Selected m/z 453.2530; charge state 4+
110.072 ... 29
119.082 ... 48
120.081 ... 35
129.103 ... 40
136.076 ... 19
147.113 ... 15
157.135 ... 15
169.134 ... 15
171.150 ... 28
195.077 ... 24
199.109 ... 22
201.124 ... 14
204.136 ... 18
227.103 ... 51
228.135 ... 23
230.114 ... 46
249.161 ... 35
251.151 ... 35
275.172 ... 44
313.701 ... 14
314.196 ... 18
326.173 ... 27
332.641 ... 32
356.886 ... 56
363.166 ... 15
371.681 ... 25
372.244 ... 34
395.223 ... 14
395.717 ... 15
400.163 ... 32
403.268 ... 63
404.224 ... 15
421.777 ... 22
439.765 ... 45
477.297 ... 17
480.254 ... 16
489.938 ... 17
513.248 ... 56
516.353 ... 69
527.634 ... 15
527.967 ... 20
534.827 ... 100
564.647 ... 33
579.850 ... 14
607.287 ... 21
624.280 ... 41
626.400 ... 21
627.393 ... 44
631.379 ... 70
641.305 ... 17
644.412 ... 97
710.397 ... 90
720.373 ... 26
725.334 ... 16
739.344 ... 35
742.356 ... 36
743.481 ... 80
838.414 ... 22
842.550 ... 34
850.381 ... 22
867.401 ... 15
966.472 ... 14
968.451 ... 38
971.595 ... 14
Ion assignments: y1 +K at 147.113, y2 +G at 204.136, y3 +A at 275.172, y4 +K at 403.268, y5 +I at 516.353, y6 +Q at 644.412, y7 +V at 743.481, y7(2+) at 372.244, y8 +V at 842.550, y8(2+) at 421.777, y9 +E at 971.595, y10(2+) +P at 534.827, y10(3+) at 356.886, y13(3+) +HFD at 489.938, y14(3+) +I at 527.634, b2 +TQ at 230.114, b4 +IH at 480.254, b6 +FD at 742.356, b6(2+) at 371.681, b8 +PE at 968.451, y1-H2O at 129.103, y6-NH3(2+) at 314.196, y9-H2O(2+) at 477.297, b3-NH3 at 326.173, b6-NH3 at 725.334, b6-NH3(2+) at 363.166, int(PE-CO) at 199.109, int(PE) at 227.103, int(VQ) at 228.135, int(IH) at 251.151, int(HFD) at 400.163, int(IHFD) at 513.248, imm H at 110.072, imm F at 120.081, y14(3+) isotope at 527.967
First choice: TQIHFDPEVVQIKAGK, very strong, 99%
Formula: C82H132N22O24
Precursor mass error: +2.4 ppm
Backbone bonds with an ion: 13 of 15
Protein: MAP3K12-binding inhibitory protein 1 (MBIP, Q9NS73)
Position in protein: 141-156
Organism: Homo sapiens
Observed mass: 1808.983 Da
Order taken from the database: T1-Q2, F5-D6

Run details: The sample was prepared from Homo sapiens. The protein sample was treated with trypsin for digestion. The experiment used HCD for fragmentation.